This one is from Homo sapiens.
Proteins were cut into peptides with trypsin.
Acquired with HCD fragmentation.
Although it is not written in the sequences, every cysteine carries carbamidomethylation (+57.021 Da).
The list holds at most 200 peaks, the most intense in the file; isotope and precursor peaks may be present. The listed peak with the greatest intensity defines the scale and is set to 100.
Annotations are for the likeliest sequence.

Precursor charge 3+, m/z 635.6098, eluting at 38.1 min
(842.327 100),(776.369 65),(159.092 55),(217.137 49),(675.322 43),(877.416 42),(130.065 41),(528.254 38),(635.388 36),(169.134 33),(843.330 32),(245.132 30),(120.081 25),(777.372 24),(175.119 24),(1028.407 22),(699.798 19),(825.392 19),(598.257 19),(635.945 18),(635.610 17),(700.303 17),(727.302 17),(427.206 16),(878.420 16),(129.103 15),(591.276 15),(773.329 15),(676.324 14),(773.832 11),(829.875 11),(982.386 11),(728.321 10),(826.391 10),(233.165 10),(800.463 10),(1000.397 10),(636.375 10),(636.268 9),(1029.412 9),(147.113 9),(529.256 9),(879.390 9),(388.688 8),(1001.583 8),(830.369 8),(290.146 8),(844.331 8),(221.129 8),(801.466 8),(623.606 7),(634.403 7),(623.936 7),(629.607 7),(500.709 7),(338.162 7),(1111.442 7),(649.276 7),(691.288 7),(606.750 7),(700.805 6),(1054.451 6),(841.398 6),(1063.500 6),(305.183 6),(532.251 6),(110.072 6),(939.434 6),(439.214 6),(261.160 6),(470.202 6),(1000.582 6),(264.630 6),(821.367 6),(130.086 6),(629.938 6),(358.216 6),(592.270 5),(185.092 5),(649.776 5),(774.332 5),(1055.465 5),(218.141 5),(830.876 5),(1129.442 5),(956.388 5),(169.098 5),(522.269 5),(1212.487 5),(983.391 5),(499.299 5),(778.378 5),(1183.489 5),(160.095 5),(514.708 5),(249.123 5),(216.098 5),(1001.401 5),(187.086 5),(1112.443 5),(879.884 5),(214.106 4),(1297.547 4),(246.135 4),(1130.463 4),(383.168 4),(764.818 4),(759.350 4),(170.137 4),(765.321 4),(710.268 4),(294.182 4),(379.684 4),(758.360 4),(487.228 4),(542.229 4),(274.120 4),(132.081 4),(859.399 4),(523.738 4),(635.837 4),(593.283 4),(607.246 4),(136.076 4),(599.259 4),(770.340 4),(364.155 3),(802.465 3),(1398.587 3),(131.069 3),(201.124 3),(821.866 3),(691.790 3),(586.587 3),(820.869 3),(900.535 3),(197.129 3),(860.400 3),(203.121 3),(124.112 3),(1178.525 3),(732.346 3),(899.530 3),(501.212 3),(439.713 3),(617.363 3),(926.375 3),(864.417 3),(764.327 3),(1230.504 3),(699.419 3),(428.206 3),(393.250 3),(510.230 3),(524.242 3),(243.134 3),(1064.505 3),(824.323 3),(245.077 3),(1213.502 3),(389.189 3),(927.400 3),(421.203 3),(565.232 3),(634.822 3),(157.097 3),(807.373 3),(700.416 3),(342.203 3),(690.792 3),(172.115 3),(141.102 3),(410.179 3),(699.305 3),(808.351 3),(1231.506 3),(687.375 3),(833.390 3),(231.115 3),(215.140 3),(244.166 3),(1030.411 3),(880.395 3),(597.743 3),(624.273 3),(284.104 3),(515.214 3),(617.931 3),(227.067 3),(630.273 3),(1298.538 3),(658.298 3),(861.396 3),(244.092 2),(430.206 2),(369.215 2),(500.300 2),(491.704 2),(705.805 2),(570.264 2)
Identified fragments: y1 +R at 175.12; y2 +D at 290.15; y3 +H at 427.21; y3++ at 214.11; y4 +T at 528.25; y4++ at 264.63; y5 +F at 675.32; y5++ at 338.16; y6 +T at 776.37; y6++ at 388.69; y7 +T at 877.42; y7++ at 439.21; y8 +W at 1063.50; y8++ at 532.25; y9 +D at 1178.53; b3 +(-17.03)-QRD at 383.17; b4 +S at 470.20; b5 +Q at 598.26; b6 +E at 727.30; b6++ at 364.16; b7 +D at 842.33; b8 +W at 1028.41; b8++ at 514.71; b9++ +T at 565.23; b10 +T at 1230.50; b13++ +FTH at 808.35; y3-NH3 at 410.18; y5-NH3 at 658.30; y6-H2O at 758.36; y6-NH3 at 759.35; y6-H2O++ at 379.68; y7-H2O at 859.40; y7-H2O++ at 430.21; y8-NH3++ at 523.74; b6-NH3 at 710.27; b7-H2O at 824.32; b9-H2O at 1111.44; b10-H2O at 1212.49; b10-H2O++ at 606.75; a5 at 570.26; a6 at 699.31; p-H2O+++ at 629.61; p+++ at 635.61; int(SQ) at 216.10; int(TF-CO) at 221.13; int(ED-H2O) at 227.07; int(TF-H2O) at 231.12; int(ED) at 245.08; int(TF) at 249.12; int(RDSQ) at 487.23; int(FTHD) at 501.21; imm. H at 110.07; imm. F at 120.08; imm. W at 159.09; imm. W M+1 at 160.10; y6++ M+1 at 389.19; y3 M+1 at 428.21; y7++ M+1 at 439.71; b8++ M+1 at 515.21; y8-NH3++ M+1 at 524.24; y4 M+1 at 529.26; b5 M+1 at 599.26; b10-H2O++ M+1 at 607.25; p-H2O+++ M+1 at 629.94; p-H2O+++ M+2 at 630.27; p+++ M+1 at 635.95; y5 M+1 at 676.32; y6 M+1 at 777.37; y6 M+2 at 778.38; b7 M+1 at 843.33; b7 M+2 at 844.33; y7-H2O M+1 at 860.40; y7-H2O M+2 at 861.40; y7 M+1 at 878.42; b8 M+1 at 1029.41; b8 M+2 at 1030.41; y8 M+1 at 1064.51; b9-H2O M+1 at 1112.44; b10 M+1 at 1231.51
Ranking: {"(-17.03)-QRDSQEDWTTFTHDR": "99%"}
Modifications: cyclisation to pyroglutamate on the N-terminus
Formula: C80H113N25O30
Precursor error: -0.5 ppm
Bond coverage: 12 of 14
Protein match: Phosphatidylinositol 3,4,5-trisphosphate 5-phosphatase 2 (INPPL1, O15357)